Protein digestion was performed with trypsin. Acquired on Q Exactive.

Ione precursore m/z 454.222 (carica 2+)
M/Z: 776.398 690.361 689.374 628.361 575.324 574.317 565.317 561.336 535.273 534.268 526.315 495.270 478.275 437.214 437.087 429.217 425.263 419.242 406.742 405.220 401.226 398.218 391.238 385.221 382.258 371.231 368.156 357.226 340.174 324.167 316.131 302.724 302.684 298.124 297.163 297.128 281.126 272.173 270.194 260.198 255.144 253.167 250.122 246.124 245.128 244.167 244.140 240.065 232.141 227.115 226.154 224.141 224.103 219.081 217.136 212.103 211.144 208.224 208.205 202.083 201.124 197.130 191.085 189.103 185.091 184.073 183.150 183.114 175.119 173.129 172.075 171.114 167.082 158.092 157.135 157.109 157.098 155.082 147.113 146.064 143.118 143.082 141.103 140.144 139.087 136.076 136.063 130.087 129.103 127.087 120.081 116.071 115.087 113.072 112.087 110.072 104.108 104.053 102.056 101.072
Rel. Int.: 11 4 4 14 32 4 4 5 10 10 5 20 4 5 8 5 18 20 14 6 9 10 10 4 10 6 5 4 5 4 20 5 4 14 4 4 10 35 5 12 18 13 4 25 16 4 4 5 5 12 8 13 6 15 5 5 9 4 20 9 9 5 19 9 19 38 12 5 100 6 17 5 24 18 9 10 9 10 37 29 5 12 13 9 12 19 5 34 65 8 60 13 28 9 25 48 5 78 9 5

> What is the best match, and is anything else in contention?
{"MSNPSMIK": 0.99}

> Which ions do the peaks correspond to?
147.11	y1
260.20	y2
391.24	y3
478.28	y4
575.32	y5
689.37	y6
776.40	y7
219.08	b2
129.10	y1-H2O
130.09	y1-NH3
191.09	a2
104.05	M immonium

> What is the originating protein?
Probable pyridoxal 5'-phosphate synthase subunit pdx-1 (pdx-1, Q9C1K6), residues 67 to 74.